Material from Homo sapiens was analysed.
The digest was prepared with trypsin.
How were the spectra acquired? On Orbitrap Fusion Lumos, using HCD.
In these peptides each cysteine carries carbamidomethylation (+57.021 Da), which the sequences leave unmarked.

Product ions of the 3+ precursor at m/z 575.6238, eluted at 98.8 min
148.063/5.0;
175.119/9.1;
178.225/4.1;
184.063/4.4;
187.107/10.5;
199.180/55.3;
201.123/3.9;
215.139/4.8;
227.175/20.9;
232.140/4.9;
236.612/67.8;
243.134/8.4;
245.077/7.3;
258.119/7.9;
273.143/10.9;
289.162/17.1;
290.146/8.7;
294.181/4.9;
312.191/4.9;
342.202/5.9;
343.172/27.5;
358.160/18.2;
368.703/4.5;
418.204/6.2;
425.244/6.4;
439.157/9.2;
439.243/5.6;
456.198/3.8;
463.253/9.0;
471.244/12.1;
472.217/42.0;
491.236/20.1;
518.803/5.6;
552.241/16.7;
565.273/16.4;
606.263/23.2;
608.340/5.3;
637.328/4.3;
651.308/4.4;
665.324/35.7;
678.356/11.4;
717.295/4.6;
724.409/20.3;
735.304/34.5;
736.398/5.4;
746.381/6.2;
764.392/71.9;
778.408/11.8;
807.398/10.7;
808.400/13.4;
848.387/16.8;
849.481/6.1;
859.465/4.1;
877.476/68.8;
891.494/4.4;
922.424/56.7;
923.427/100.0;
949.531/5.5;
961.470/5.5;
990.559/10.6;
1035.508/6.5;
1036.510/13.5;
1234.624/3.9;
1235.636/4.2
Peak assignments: y1 175.12 | y2 232.14 | y3 289.16 | y4 491.24 | y5 606.26 | y6 735.30 | y7 848.39 | y8 961.47 | b4 439.16 | b5 552.24 | b6 665.32 | b7 764.39 | b8 877.48 | b8++ 439.24 | b9 990.56 | b11 1234.62 | y6-H2O 717.30 | b7-H2O 746.38 | b8-H2O 859.47 | a6 637.33 | a7 736.40 | a8 849.48 | internal LED 358.16 | internal LLED 471.24 | b11 13C 1235.64
First choice: GDHELLVLLEDW[Oxidation]GGR
How sure: 90%
Mods: oxidation on W12; Molecular formula: C76H117N21O25; Calculated monoisotopic mass: 1723.8529 Da; Mass error: -2.0 ppm; Intensity explained: 40%; Backbone bonds with an ion: 11 of 14; Source protein: Angiopoietin-related protein 6 (ANGPTL6, Q8NI99); Position in protein: 341-355; Species: Homo sapiens; Neutral mass: 1723.850 Da; Residues the ladder does not order: G1-E4